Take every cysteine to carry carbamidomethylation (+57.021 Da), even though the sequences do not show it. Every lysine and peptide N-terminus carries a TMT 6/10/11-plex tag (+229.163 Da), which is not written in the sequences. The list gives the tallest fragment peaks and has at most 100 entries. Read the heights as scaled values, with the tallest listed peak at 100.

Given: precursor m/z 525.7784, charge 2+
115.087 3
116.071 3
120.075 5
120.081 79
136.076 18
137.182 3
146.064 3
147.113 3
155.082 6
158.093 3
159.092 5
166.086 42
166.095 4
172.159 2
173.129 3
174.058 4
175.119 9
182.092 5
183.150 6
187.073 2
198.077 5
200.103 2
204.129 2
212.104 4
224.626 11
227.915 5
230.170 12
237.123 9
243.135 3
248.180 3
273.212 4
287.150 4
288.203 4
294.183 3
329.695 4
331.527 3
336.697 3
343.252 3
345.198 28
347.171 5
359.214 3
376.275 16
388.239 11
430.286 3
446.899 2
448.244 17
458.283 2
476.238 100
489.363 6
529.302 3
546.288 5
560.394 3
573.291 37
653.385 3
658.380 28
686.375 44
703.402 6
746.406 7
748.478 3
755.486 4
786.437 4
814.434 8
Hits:
  DMPIQAF, probability 0.98
Modified residues: only the fixed ones
Elemental formula: C45[13C]4H76N9[15N]O13S
Theoretical neutral mass: 1049.5419 Da
Source protein: Beta-casein (CSN2, P02666)
Protein positions: 199-205
Organism: Bos taurus
Observed mass: 1049.542 Da
Peptide ends: one end was not made by the enzyme
Peak labels: immonium F 120.081, y1+ 166.086, int. QA 200.103, tag ion 230.170, y2+ 237.123, b1+ 345.198, y3-H2O+ 347.171, a2+ 448.244, b2+ 476.238, b3+ 573.291, a4+ 658.380, b4+ 686.375, a5+ 786.437, b5+ 814.434

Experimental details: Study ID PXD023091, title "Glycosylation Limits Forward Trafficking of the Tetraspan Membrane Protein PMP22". The sample originates from Homo sapiens. Recorded for this sample: strain: HEK293; material: cell lysate; treatment: anti-myc co-immunoprecipitation (PMP22 bait); extract: anti-myc immunoprecipitate; method: TMT 6-plex, MudPIT LC-MS/MS. Digestion protease: trypsin. Fragmentation method: HCD.